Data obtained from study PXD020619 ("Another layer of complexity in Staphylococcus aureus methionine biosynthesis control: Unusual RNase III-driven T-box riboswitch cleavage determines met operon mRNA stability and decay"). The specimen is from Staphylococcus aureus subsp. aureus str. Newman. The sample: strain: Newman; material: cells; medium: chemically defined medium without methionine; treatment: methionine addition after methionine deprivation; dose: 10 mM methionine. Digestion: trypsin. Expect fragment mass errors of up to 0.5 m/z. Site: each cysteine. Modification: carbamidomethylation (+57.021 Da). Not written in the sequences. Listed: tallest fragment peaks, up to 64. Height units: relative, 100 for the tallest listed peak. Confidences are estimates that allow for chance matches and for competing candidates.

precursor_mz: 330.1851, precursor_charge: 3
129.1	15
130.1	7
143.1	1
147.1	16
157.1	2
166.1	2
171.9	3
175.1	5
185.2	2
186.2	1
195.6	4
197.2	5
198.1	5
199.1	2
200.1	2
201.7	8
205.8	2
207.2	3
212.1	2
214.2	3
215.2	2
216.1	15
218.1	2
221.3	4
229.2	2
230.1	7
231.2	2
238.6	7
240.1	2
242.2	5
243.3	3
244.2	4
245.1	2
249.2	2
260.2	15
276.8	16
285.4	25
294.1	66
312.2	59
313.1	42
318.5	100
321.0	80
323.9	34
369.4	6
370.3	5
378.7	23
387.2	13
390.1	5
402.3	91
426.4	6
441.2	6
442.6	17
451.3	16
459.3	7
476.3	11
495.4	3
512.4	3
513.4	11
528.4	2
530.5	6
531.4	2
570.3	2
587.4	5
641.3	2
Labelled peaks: 147.1 -> y1 +K; 260.2 -> y2 +L; 402.3 -> y4 +AA; 201.7 -> y4²⁺; 387.2 -> y7²⁺ +NEQ; 451.3 -> y8²⁺ +K; 216.1 -> b2 +SK; 459.3 -> b4 +NE; 230.1 -> b4²⁺; 587.4 -> b5 +Q; 294.1 -> b5²⁺; 129.1 -> y1-H2O; 242.2 -> y2-H2O; 312.2 -> b3-H2O; 441.2 -> b4-H2O; 285.4 -> b5-H2O²⁺
Peptide: SKNEQAALK
Estimated confidence: confident, 99%
PTMs: none; Calculated mass: 987.5349 Da; Error: -1.5 ppm; Share of listed intensity explained: 45%; Cleavages seen: 6 of 8; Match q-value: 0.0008; Observed mass: 987.533 Da